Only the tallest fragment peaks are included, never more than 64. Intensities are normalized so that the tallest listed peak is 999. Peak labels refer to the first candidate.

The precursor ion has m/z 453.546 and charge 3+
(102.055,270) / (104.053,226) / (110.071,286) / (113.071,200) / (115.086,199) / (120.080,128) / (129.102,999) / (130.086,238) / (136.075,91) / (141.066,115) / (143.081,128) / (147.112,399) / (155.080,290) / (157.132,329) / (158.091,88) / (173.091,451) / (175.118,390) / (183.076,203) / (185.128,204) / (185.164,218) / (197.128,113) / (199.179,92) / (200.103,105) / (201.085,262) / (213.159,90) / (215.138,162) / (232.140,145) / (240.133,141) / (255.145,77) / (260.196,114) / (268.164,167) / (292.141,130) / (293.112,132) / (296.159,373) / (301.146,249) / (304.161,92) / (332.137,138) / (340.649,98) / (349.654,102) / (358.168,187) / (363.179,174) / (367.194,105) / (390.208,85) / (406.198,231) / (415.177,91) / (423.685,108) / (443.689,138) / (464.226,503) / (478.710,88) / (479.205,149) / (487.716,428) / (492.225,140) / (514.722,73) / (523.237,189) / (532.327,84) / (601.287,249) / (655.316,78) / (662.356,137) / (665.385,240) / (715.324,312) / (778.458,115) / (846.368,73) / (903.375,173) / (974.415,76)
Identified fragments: 175.118 [y1]; 232.140 [y2]; 363.179 [y3]; 464.226 [y4]; 601.287 [y5]; 301.146 [y5²⁺]; 715.324 [y6]; 358.168 [y6²⁺]; 846.368 [y7]; 423.685 [y7²⁺]; 974.415 [y9]; 487.716 [y9²⁺]; 523.237 [y10²⁺]; 201.085 [b2]; 158.091 [y1-NH3]; 292.141 [y5-H2O²⁺]; 349.654 [y6-NH3²⁺]; 415.177 [y7-NH3²⁺]; 443.689 [y8-NH3²⁺]; 478.710 [y9-H2O²⁺]; 479.205 [y9-NH3²⁺]; 514.722 [y10-NH3²⁺]; 183.076 [b2-H2O]; 296.159 [b3-H2O]; 367.194 [b4-H2O]; 102.055 [a1]; 173.091 [a2]; 115.086 [AA-CO internal]; 143.081 [AA internal]; 157.132 [AL-CO internal]; 185.128 [AL internal]; 200.103 [AAG internal]; 104.053 [immonium M]; 110.071 [immonium H]
Peptide: EALAAGMNHTMGR [0.99]
Elemental formula: C54H91N19O18S2 | Explained intensity: 57% | Protein: Sulfate adenylyltransferase subunit 2 (cysD, A0A0K2G762) | Observed mass: 1357.616 Da | Order not fixed by the main ion series: E1-A2, A5-G6

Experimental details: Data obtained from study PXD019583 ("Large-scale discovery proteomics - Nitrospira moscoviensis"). Sample source (organism): Nitrospira moscoviensis. Conditions of this sample: run type: fraction series; strain: M-1; genome: NZ_CP011801.1; material: cells; medium: NOB mineral salts medium with nitrite; setting: membrane bioreactor, steady state; extract: soluble protein fraction, high pH reversed-phase fractionated; fraction: high pH fraction 8. The digest was prepared with trypsin. Instrument of acquisition: Q Exactive.